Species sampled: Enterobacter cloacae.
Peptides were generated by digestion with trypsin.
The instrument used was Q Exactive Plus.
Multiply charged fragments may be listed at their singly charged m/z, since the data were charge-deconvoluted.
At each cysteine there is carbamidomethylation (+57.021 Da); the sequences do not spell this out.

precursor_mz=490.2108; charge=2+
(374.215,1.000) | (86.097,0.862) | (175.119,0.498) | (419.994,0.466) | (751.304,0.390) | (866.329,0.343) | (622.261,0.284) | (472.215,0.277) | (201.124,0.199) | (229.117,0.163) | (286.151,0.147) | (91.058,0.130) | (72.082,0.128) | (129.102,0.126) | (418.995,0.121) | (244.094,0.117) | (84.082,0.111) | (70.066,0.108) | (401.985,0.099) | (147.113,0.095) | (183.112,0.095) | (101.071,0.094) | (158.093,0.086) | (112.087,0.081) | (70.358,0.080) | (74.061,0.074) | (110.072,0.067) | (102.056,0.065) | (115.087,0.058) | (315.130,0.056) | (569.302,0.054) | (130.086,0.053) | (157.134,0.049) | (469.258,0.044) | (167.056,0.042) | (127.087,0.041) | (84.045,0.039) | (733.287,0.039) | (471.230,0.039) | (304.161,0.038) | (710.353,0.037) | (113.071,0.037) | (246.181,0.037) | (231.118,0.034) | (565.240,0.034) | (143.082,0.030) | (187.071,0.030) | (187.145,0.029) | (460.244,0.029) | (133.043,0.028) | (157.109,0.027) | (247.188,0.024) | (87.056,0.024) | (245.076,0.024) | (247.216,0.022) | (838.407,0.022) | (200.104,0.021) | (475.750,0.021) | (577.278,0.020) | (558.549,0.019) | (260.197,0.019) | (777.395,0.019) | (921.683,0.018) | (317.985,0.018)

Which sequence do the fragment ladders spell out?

With a charge of 2+, the precursor at m/z 490.2108 amounts to 978.407 Da as a neutral molecule.

We read the y series from the C-terminus, starting from water plus a proton (19.018):
y1 175.119: +156.101 = R
y2 304.161: +129.042 = E
y4 565.240: +261.079 = a gap, perhaps C(+57.02) + T, or M(+15.99) + N
y5 622.261: +57.021 = G
y6 751.304: +129.043 = E
y7 866.329: +115.025 = D
Whole peptide (MH+) minus the last y ion: 113.09 = L/I

Sequence with mass gaps: LDEG[gap 261.079]ER. I and L are not distinguished.

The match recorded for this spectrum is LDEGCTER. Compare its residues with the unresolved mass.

- C[+57.0215]T: calculated 261.078, observed 261.079
Peptide mass: 978.408 Da (calculated).

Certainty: 99%
Peak identities: 175.119 y1, 304.161 y2, 565.240 y4, 622.261 y5, 751.304 y6, 866.329 y7, 229.117 b2, 157.109 y1-H2O, 158.093 y1-NH3, 286.151 y2-H2O, 733.287 y6-H2O, 201.124 a2, 187.071 int EG, 245.076 int DE, 74.061 imm(T), 84.045 imm(E-H2O), 86.097 imm(L/I), 102.056 imm(E), 112.087 imm(R-NH3), 133.043 imm(C(cam))